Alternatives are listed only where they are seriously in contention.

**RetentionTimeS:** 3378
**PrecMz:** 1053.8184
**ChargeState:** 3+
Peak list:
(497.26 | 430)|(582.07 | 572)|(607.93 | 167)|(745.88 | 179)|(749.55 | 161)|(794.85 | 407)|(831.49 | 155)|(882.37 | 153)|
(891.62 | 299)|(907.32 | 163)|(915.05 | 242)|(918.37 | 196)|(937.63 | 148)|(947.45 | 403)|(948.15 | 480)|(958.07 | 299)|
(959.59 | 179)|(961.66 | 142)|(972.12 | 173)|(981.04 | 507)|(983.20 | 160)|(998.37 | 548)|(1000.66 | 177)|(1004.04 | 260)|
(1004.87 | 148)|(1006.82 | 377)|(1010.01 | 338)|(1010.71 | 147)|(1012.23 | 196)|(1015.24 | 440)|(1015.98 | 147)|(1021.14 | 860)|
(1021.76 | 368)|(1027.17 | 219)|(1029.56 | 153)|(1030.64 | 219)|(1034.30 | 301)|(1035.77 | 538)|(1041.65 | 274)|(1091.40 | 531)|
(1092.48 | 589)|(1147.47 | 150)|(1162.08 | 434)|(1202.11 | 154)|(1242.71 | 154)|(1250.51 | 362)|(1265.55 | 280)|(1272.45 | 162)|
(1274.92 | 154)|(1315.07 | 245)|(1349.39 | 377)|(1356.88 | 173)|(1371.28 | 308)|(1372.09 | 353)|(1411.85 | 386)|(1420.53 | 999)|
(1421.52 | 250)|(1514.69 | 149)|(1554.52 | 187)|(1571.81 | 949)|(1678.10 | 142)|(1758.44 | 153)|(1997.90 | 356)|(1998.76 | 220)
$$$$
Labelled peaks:
497.26 b9-H3PO4++
582.07 b10++ or b16+++
745.88 b14-H3PO4++
794.85 b14++
891.62 b17-H2O++
907.32 b7
947.45 b27+++
981.04 b28+++
1006.82 b19++
1021.14 p-H3PO4+++
1091.40 y10 or b9
1092.48 b21++
1250.51 b24++
1265.55 b25-H3PO4++
1371.28 b26++
1372.09 b27-H3PO4++
1411.85 b27-H2O++
1420.53 b27++
1514.69 y15 or b29++
1571.81 y16
1997.90 y20
1998.76 y20 13C
Best candidate: RPS[Phospho]HEGYLAAPSLEGPGPDGDGQMQLVTSL 75%; RPSHEGY[Phospho]LAAPSLEGPGPDGDGQMQLVTSL 10%
The fragments leave the site open.
From protein: Adhesion G protein-coupled receptor L1 (Adgrl1, Q80TR1) | Position in protein: 1437-1466 | Precursor neutral mass: 3158.433 Da

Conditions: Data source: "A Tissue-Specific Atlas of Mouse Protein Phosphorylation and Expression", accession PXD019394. Organism: Mus musculus. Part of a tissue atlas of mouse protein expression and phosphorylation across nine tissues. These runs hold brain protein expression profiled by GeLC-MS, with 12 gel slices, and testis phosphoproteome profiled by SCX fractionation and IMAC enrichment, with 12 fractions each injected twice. Sample conditions: run type: fraction series; material: testis; extract: phosphopeptides, SCX-IMAC enrichment; fraction: 8. The protease here was trypsin. Mass spectrometer LTQ Orbitrap, fragmentation CID. Fragment m/z values are accurate only to about 0.5.